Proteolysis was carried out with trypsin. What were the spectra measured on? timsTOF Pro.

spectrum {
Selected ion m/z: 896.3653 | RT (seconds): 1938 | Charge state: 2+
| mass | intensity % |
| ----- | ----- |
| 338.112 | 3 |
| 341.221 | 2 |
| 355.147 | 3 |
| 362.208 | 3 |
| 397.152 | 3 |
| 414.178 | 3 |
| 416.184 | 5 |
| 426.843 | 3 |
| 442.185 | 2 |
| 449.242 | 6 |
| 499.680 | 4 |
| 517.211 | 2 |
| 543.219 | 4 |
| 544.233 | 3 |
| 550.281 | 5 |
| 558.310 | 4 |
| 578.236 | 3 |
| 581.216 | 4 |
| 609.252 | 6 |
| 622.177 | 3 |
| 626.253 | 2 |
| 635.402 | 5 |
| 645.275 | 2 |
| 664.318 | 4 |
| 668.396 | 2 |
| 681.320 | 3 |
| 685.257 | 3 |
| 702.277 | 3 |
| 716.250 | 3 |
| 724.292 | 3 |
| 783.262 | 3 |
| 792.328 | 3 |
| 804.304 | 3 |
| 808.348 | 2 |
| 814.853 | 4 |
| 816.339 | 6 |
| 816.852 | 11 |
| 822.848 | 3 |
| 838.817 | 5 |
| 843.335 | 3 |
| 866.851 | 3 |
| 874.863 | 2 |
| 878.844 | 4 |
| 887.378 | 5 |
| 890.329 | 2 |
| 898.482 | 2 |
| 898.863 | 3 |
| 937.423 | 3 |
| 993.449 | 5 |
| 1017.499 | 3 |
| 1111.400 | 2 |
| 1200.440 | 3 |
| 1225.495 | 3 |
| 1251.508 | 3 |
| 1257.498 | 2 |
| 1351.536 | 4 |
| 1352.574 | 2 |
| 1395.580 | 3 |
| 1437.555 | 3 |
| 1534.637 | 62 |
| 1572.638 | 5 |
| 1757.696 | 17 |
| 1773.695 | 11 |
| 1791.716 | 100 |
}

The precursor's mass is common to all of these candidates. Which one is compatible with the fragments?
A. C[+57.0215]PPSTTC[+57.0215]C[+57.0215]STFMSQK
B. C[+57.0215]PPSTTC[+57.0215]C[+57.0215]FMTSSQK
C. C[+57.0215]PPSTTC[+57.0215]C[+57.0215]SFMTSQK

B - C[+57.0215]PPSTTC[+57.0215]C[+57.0215]FMTSSQK.

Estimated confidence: 0.99
Assignments:
m/z 355.147: b3
m/z 362.208: y3
m/z 449.242: y4
m/z 543.219: b5
m/z 550.281: y5
m/z 626.253: b6-H2O
m/z 681.320: y6
m/z 804.304: b7
m/z 816.339: y14++
m/z 1111.400: b9
m/z 1437.555: y12
m/z 1534.637: y13
m/z 1791.716: p